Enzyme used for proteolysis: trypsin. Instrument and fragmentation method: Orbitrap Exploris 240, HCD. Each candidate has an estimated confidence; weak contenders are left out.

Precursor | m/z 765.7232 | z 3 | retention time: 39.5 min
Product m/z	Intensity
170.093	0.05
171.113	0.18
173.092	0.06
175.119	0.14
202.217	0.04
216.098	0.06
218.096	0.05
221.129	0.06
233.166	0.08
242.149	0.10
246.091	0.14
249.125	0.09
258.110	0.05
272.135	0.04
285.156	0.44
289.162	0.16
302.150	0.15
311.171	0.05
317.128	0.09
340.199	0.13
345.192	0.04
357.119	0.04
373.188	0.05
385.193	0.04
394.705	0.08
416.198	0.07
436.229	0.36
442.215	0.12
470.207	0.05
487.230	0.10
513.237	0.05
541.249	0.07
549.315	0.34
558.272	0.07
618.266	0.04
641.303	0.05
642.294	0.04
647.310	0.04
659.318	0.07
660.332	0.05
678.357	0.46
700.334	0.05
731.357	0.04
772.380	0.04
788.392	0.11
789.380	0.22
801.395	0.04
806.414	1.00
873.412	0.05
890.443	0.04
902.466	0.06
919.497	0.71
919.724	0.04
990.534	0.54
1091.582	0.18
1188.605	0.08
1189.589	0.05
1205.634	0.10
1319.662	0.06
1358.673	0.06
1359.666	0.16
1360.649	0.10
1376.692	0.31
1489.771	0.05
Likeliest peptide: GLNMAATFIGNNTAIQELFNR (prob. 99%)
Mods: none
Elemental formula: C100H159N29O31S
Precursor mass error: +0.0 ppm
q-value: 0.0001
Annotation:
ion	m/z
y1	175.119
y2	289.162
y3	436.229
y4	549.315
y5	678.357
y6	806.414
y7	919.497
y8	990.534
y9	1091.582
y10	1205.634
y11	1319.662
y11 2+	660.332
y12	1376.692
b2	171.113
b3	285.156
b4	416.198
b5	487.230
b6	558.272
b7	659.318
y2-NH3	272.135
y6-NH3	789.380
y6-H2O 2+	394.705
y7-NH3	902.466
y10-NH3	1188.605
y12-NH3	1359.666
b5-NH3	470.207
b6-NH3	541.249
b7-H2O	641.303
b7-NH3	642.294
AT internal	173.092
NT internal	216.098
NM-CO internal	218.096
TF-CO internal	221.129
IQ internal	242.149
NM internal	246.091
TF internal	249.125
QE internal	258.110
NMA internal	317.128